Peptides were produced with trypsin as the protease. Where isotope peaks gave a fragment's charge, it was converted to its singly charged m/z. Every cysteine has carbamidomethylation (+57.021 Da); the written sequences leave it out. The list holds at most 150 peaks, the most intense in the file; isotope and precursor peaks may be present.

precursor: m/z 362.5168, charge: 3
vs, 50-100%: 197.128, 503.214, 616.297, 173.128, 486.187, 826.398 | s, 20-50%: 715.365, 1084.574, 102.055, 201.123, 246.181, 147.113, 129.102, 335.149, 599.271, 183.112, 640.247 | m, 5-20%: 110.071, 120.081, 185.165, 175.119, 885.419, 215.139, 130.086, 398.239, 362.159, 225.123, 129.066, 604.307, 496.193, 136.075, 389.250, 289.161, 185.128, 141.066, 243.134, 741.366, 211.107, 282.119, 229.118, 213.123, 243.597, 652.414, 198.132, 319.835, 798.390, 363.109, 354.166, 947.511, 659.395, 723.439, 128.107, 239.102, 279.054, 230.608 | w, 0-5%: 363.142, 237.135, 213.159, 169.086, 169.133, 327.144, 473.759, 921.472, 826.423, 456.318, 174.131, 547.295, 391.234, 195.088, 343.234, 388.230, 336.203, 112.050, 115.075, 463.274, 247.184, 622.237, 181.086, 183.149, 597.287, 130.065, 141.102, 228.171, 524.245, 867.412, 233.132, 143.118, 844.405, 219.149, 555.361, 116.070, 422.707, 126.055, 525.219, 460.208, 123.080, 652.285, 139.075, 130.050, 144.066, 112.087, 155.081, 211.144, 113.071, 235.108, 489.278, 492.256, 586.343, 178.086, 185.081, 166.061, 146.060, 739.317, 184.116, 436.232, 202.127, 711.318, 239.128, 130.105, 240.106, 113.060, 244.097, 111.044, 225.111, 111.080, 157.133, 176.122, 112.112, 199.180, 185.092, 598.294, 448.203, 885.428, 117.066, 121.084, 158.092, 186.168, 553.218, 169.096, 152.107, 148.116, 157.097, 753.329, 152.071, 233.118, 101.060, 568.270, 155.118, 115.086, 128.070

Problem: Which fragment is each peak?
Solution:
- Imm-H, 110.071
- y1-H2O+, 129.102
- y1-NH3+, 130.086
- y1+, 147.113
- y1+ isotope, 148.116
- a2+, 173.128
- a2+ isotope, 174.131
- b2-H2O+, 183.112
- b2-H2O+ isotope, 184.116
- b2+, 201.123
- b2+ isotope, 202.127
- y2-H2O+, 228.171
- y2+, 246.181
- y2+ isotope, 247.184
- int(SGH), 282.119
- b7-H2O++, 354.166
- int(HGWD), 496.193
- y5+, 604.307
- y6+, 741.366
- y7+, 798.390
- y8-H2O+, 867.412
- y8+, 885.419

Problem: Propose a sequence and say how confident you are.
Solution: SLSGHGWDVK
How sure: confident, 99%

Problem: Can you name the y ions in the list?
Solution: y1, y2, y5, y6, y7 and y8.

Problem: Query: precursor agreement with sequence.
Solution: The deviation from the calculated m/z of 362.5173 is -1.5 ppm.